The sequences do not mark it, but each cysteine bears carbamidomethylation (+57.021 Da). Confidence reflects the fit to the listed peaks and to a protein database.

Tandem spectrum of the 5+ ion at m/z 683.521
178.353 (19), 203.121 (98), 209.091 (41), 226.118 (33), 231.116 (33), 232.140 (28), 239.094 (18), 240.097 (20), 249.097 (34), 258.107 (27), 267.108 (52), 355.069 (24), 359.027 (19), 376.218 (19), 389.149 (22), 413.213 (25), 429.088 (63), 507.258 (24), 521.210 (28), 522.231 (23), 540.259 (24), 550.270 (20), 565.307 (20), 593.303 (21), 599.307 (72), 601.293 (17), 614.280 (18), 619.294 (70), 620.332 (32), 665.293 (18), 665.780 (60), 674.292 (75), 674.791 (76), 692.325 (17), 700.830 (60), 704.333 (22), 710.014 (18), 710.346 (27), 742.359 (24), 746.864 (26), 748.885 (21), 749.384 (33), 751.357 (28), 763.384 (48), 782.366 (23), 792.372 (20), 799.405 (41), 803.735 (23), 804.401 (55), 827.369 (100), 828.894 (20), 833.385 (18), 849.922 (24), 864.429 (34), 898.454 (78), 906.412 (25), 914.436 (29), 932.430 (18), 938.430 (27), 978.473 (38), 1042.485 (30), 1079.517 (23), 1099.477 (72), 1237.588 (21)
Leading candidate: VMEQLPGHHGSHQTGTNTTYGTTNTGGVHHEK
P(correct): 90%
Other candidates: none
Mods: none
Formula: C142H217N47O50S
Observed mass: 3412.569 Da
Peaks accounted for:
203.121 a2+
231.116 b2+
389.149 internal MEQ
413.213 y3+
540.259 y10++
550.270 y4+
601.293 b5+
619.294 y12++
692.325 y13-NH3++
700.830 y13++
751.357 y14++
763.384 y7+
864.429 y8+
906.412 b17++
938.430 y27+++
978.473 y9+
1079.517 y10+
1237.588 y12+

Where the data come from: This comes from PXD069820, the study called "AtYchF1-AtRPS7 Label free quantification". The sample comes from Arabidopsis thaliana. Sample details: material: whole seedlings; time: 11 days old. Cleavage enzyme: trypsin. Acquisition details: instrument Orbitrap Fusion Lumos, fragmentation HCD.